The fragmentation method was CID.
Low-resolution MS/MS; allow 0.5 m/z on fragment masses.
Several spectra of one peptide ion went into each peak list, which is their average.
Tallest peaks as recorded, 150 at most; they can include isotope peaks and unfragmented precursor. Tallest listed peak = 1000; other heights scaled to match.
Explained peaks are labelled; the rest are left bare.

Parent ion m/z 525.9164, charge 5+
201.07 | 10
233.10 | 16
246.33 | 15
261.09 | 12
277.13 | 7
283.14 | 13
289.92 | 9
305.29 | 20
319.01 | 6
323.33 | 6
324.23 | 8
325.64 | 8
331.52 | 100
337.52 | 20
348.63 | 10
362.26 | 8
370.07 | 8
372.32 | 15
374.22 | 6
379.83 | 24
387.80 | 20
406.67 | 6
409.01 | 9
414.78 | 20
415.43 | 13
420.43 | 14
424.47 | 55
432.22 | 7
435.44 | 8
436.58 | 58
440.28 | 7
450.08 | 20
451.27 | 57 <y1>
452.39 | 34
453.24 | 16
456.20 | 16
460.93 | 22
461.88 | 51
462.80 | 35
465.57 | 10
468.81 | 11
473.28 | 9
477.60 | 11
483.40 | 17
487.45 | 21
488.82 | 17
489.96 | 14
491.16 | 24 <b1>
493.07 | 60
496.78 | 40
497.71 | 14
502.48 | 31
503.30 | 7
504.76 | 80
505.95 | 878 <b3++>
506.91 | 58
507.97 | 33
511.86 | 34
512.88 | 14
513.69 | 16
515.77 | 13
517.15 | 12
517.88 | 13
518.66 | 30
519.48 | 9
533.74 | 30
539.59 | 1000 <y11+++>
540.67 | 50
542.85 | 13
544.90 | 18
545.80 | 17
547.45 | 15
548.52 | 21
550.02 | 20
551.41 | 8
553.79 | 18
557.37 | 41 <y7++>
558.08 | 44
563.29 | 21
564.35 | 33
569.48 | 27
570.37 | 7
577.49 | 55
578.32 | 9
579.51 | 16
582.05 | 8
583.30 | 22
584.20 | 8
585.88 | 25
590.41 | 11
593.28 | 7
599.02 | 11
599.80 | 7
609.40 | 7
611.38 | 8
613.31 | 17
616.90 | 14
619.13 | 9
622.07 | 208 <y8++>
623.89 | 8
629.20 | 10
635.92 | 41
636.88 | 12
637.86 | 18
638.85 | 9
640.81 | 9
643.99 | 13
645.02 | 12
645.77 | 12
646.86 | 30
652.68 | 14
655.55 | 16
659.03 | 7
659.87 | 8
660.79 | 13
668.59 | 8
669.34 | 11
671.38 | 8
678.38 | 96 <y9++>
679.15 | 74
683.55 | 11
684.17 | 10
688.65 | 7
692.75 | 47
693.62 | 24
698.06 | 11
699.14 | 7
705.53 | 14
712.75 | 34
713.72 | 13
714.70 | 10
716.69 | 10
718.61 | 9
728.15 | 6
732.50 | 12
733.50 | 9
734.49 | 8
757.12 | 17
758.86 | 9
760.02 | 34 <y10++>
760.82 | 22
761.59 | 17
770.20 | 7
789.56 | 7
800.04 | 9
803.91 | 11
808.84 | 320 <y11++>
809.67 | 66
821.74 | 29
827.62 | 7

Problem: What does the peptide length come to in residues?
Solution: It has 14 residues.

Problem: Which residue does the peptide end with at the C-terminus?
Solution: K = lysine.

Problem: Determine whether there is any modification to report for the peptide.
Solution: Yes (an iTRAQ 8-plex tag on the N-terminus, an iTRAQ 8-plex tag on K3 and an iTRAQ 8-plex tag on K14).

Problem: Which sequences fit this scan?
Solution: (itraq8)-WSK(itraq8)PYIEEIIHAVK(itraq8) (prob. 0.99)

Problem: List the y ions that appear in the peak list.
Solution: y1, y7, y8, y9, y10 and y11.

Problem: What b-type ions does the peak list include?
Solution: b1 and b3.

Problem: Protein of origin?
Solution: Uroporphyrinogen decarboxylase 1, chloroplastic (HEME1, Q93ZB6), residues 274 to 287.

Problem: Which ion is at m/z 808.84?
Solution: m/z 808.84: y11++, the last 11 residues (PYIEEIIHAVK), charge 2+.